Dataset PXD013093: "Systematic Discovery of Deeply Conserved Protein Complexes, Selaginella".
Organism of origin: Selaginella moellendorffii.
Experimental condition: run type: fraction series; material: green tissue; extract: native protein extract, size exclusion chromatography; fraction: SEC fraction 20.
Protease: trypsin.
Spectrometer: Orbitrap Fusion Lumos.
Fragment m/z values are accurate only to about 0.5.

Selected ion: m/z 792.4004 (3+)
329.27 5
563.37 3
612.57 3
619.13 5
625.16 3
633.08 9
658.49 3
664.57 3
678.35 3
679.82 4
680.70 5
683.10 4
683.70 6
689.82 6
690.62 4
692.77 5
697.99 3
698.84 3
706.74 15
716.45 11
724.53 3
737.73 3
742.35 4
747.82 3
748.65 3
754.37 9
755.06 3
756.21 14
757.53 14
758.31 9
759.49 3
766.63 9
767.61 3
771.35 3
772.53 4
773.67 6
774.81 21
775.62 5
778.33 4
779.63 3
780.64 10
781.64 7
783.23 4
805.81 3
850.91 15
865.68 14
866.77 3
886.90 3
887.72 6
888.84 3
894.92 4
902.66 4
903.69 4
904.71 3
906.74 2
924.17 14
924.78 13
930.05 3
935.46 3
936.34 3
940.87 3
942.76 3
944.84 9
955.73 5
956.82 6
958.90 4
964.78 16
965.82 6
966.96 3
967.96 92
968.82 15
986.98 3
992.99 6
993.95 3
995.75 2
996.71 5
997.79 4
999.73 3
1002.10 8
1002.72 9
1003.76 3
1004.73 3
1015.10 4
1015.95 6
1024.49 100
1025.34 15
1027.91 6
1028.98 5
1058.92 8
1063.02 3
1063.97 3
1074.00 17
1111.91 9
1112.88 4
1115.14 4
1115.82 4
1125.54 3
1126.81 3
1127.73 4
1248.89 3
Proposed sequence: DNVLSFWHQHFVVYDDLLK
Certainty: very high, 99%
Mods: none
Elemental formula: C113H159N27O30
Matched intensity: 55%
Backbone bonds with an ion: 16 of 18
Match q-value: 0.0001
Precursor neutral mass: 2374.179 Da
Identified fragments: 1024.49 y16++ | 967.96 y15++ | 1074.00 y17++ | 964.78 y8 | 850.91 y13++ | 706.74 b11++ | 924.17 y14++ | 865.68 y7 | 757.53 y12++ | 756.21 b12++ | 716.45 y17+++ | 1111.91 y9 | 766.63 y6 | 633.08 b10++ | 944.84 b15++ | 754.37 y18+++ | 1002.10 b16++ | 1058.92 b17++ | 965.82 y8 iso1 | 329.27 b3 | 1127.73 b9 | 1112.88 y9 iso1 | 866.77 y7 iso1 | 999.73 b8 | 767.61 y6 iso1 | 1248.89 y10